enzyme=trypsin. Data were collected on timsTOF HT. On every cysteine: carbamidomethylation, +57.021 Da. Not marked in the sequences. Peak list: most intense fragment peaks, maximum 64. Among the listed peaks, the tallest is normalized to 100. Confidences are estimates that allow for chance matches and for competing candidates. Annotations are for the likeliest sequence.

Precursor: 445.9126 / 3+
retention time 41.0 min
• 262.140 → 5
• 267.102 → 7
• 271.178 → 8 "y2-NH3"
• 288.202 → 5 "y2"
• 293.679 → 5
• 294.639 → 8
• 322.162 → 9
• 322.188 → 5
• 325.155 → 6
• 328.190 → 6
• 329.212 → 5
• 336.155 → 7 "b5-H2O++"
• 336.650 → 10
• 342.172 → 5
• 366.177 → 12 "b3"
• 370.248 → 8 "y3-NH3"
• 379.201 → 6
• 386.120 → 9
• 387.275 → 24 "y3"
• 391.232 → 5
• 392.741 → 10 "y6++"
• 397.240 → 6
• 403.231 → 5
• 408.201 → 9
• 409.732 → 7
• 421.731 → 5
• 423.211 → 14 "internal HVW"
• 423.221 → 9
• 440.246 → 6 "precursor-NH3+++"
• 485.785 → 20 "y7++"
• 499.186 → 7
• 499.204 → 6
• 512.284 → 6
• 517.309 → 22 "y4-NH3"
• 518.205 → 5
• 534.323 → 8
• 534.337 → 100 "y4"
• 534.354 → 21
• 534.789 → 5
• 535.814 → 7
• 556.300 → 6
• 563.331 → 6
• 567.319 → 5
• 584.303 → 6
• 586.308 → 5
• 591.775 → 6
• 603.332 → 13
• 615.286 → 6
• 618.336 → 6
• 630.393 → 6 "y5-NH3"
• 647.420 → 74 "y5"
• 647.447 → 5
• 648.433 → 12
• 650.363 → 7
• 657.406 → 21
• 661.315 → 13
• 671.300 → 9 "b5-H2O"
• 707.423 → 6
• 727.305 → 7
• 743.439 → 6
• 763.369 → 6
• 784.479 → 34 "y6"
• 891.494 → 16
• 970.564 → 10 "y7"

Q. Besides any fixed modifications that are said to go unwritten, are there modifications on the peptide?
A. No, none.

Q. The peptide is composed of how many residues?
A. Its length is 10 residues.

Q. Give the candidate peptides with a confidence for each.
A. EHVWHLFVIR
How sure: 0.90